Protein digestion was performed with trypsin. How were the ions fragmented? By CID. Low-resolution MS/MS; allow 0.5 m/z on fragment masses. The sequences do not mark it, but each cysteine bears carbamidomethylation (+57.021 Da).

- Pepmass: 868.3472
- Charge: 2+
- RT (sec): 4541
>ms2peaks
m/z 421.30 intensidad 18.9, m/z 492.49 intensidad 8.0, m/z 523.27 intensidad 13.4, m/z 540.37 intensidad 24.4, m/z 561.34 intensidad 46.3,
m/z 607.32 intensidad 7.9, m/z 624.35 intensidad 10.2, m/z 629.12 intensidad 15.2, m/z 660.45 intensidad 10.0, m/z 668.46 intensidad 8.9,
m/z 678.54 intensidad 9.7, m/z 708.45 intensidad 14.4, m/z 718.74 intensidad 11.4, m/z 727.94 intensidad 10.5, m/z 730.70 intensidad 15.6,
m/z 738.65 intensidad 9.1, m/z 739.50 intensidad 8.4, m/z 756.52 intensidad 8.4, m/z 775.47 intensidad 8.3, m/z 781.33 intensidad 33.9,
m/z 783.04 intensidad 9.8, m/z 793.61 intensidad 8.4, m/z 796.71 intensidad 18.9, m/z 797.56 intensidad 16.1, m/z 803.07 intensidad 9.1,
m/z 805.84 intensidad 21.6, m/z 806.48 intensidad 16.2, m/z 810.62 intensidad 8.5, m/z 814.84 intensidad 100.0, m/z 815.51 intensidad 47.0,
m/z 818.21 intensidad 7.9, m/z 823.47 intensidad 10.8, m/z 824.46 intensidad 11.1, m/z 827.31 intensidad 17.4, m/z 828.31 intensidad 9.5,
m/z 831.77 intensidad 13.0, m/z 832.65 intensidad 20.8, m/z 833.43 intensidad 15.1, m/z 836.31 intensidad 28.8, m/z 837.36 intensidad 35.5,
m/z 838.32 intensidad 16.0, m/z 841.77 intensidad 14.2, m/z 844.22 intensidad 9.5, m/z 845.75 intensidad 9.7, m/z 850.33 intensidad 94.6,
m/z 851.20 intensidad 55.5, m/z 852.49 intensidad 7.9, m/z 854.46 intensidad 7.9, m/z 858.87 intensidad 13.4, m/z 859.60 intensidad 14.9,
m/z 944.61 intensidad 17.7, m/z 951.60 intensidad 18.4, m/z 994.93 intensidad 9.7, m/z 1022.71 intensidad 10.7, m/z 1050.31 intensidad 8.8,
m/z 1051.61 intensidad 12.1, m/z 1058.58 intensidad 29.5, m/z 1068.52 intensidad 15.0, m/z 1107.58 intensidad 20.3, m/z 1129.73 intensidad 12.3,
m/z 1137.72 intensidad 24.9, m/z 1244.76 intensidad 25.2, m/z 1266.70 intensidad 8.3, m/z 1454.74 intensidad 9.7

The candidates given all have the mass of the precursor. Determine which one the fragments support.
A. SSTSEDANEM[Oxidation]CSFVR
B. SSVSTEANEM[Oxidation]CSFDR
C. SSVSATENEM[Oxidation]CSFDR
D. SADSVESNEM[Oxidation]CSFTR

A (SSTSEDANEM[Oxidation]CSFVR). Matching the b and y ions to the spectrum gives 14 for A, 3 for B, 3 for C and 1 for D.

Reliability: 99%
Identified fragments: 815.51 (y6), 781.33 (y13++), 1058.58 (y8), 1244.76 (y10), 421.30 (y3), 944.61 (y7), 1068.52 (b10), 859.60 (parent-H2O++), 1129.73 (y9), 660.45 (b7-H2O), 678.54 (b7 or y11-H2O++), 668.46 (y5), 775.47 (b8-NH3), 492.49 (b5), 607.32 (b6)